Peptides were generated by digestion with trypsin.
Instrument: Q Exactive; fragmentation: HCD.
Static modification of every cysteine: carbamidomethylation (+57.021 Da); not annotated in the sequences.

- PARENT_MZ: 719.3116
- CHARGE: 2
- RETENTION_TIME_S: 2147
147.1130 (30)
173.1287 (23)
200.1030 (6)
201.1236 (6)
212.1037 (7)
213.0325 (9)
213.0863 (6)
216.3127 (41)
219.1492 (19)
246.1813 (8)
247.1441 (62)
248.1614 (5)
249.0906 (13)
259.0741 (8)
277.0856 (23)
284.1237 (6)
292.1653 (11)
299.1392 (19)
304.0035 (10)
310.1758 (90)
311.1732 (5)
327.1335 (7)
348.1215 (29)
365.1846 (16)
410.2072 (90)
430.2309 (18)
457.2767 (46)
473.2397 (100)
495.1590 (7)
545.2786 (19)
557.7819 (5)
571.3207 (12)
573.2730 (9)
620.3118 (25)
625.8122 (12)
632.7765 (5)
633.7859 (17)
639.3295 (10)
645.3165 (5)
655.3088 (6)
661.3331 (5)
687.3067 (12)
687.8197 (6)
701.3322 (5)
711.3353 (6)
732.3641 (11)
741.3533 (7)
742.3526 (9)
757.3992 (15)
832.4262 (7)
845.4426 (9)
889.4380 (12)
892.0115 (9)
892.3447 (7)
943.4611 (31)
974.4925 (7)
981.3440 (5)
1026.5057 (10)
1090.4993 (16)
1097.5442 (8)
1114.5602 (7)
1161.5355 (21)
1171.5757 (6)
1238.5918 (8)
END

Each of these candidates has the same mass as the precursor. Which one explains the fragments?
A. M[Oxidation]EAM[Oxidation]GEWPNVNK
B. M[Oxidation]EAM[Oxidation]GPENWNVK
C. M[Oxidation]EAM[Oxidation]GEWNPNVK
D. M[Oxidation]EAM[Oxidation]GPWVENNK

It is C, M[Oxidation]EAM[Oxidation]GEWNPNVK.

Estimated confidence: very high, 99%
Interpreted peaks: y1+ = 147.1130, b2-CH4SO+ = 213.0863, y2+ = 246.1813, a2+ = 249.0906, b2-H2O+ = 259.0741, b2+ = 277.0856, b3-CH4SO+ = 284.1237, PNV internal = 311.1732, b3+ = 348.1215, y4+ = 457.2767, b4+ = 495.1590, y5+ = 571.3207, precursor-CH4SO++ = 687.3067, y6+ = 757.3992, y8+ = 943.4611, b8+ = 981.3440, y9-CH4SO+ = 1026.5057, y9+ = 1090.4993, y10-CH4SO+ = 1097.5442, y10+ = 1161.5355